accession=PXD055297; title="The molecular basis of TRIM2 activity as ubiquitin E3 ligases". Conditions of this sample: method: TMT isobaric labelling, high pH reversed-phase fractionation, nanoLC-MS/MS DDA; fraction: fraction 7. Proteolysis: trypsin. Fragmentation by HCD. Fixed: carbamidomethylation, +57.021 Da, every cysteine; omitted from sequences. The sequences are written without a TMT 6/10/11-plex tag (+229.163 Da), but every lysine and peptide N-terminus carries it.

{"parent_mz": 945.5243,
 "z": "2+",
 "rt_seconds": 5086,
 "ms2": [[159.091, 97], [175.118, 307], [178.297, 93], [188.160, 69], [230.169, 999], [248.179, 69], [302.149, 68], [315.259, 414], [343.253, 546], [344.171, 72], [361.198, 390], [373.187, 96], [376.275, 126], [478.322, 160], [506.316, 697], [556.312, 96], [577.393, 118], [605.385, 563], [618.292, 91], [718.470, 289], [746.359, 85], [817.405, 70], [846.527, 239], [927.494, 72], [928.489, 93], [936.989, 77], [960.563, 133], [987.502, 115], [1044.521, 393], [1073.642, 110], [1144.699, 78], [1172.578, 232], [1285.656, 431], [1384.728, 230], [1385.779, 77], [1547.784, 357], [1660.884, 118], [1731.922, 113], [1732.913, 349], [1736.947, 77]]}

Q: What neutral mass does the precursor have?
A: 1889.034 Da; that is (m/z − 1.00728) times 2.

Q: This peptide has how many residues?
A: The peptide is 14 residues long.

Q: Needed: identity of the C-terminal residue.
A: R, arginine.

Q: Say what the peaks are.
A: 175.118 [y1], 361.198 [y2], 618.292 [y4], 746.359 [y5], 817.405 [y6], 987.502 [y8], 1044.521 [y9], 1172.578 [y10], 1285.656 [y11], 1384.728 [y12], 1547.784 [y13], 343.253 [b1], 506.316 [b2], 605.385 [b3], 718.470 [b4], 846.527 [b5], 960.563 [b7], 1073.642 [b8], 1144.699 [b9], 344.171 [y2-NH3], 315.259 [a1], 478.322 [a2], 577.393 [a3], 159.091 [immonium W], 230.169 [cleaved tag]

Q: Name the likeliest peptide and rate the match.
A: LYVLQGGLAQQEWR
Match probability: 0.99

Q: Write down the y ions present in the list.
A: y1, y2, y4, y5, y6, y8, y9, y10, y11, y12 and y13.

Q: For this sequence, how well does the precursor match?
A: Calculation gives m/z 945.5254, hence an error of -1.2 ppm.

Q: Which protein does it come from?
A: Proteasome activator complex subunit 4 (PSME4, Q14997, Homo sapiens), residues 1465 to 1478 (other genes whose proteins hold it: 1).